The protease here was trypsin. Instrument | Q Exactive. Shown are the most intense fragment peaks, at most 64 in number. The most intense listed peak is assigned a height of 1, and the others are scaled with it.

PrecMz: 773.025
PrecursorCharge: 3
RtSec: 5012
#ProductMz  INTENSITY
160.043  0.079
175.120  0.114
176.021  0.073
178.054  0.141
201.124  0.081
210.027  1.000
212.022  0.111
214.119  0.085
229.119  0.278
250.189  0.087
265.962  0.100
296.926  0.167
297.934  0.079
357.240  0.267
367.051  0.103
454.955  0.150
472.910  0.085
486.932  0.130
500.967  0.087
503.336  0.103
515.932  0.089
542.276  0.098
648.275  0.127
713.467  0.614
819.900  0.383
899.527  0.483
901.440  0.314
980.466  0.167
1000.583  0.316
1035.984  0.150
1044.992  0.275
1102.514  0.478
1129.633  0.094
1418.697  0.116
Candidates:
1. IDEGTYGYC(cam)EETGEPISLKR [99%]
Chemical formula: C99H153N25O37S | Calculated monoisotopic mass: 2316.0580 Da | Explained intensity: 60% | Residues the ladder does not order: G4-T5, G7-Y8, C9-E10, G13-E14, P15-I16, S17-K19
Ions assigned: 175.12: y1, 503.34: y4, 713.47: y6, 357.24: y6++, 899.53: y8, 1000.58: y9, 1129.63: y10, 1418.70: y12, 819.90: y14++, 901.44: y15++, 980.47: y17++, 1044.99: y18++, 1102.51: y19++, 229.12: b2, 1035.98: y18-H2O++, 201.12: a2